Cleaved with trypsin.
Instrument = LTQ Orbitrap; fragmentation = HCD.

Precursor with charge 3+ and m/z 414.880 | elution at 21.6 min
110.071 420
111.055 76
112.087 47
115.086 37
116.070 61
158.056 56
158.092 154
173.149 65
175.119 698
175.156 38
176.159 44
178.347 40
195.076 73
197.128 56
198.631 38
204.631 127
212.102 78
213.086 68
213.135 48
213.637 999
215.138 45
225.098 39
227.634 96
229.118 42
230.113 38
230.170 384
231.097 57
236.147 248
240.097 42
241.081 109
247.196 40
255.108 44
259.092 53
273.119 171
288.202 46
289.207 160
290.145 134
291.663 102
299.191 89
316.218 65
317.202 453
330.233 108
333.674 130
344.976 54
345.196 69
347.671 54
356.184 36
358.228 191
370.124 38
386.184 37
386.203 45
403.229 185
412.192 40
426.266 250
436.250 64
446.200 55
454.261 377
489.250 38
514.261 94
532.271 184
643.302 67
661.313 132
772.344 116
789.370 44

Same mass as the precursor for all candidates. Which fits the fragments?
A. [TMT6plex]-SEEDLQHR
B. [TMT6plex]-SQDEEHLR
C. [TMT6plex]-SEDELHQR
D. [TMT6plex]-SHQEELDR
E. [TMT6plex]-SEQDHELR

D, peptide [TMT6plex]-SHQEELDR. Series b and y, matched ions: 2 for A, 4 for B, 2 for C, 11 for D and 3 for E.

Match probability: 0.99
Peaks accounted for:
175.12	y1
317.20	b1
110.07	imm(H)
230.17	whole tag
454.26	b2
426.27	a2
403.23	y3
532.27	y4
273.12	y2-NH3
289.21	a1
158.09	y1-NH3
290.15	y2
661.31	y5
772.34	y6-NH3
241.08	int. EE-H2O
291.66	b3^2
227.63	b2^2
514.26	y4-H2O
643.30	y5-H2O
436.25	b2-H2O
231.10	int. EE-CO
347.67	b4-NH3^2
259.09	int. EE
112.09	imm(R-NH3)
386.20	y3-NH3
789.37	y6
229.12	int. LD
412.19	b5-NH3^2
386.18	y6-H2O^2
356.18	b4^2